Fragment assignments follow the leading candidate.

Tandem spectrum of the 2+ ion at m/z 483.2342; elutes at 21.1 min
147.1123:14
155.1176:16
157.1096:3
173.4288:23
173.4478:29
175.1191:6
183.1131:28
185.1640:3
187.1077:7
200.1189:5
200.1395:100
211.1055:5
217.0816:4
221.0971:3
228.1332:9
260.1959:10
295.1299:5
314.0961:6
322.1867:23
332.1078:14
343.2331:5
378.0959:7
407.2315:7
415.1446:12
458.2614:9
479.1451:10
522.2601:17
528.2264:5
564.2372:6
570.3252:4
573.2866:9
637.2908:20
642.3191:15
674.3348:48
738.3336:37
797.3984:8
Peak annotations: [(200.1395, "a2"), (674.3348, "y6-CH4SO"), (738.3336, "y6"), (637.2908, "y5"), (522.2601, "y4"), (147.1123, "y1"), (332.1078, "internal TDD"), (479.1451, "internal TDDM[Oxidation]"), (260.1959, "y2"), (458.2614, "y4-CH4SO"), (228.1332, "b2"), (573.2866, "y5-CH4SO"), (407.2315, "y3"), (378.0959, "internal DDM[Oxidation]"), (314.0961, "internal TDD-H2O"), (343.2331, "y3-CH4SO"), (211.1055, "b2-NH3"), (217.0816, "internal TD")]
Likeliest peptide: NLTDDM[Oxidation]IK (99%)
Mods: oxidation on M6
Chemical formula: C39H68N10O16S
Theoretical neutral mass: 964.4535 Da
Precursor error: +0.3 ppm
Share of listed intensity explained: 63%
Cleavages seen: 6 of 7
Source protein: Peptidase, M19 family (CD630_35700, Q181H2)
Protein's organism: Clostridioides difficile
Precursor neutral mass: 964.454 Da
Stretches of unproven order: N1-L2

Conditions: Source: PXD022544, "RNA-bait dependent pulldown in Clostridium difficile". Taxon: Clostridioides difficile 630. Sample conditions: strain: 630; material: cell lysate; extract: RNA-bait pull-down eluate (streptavidin beads). Proteolysis: trypsin. Acquired on Orbitrap Fusion with HCD.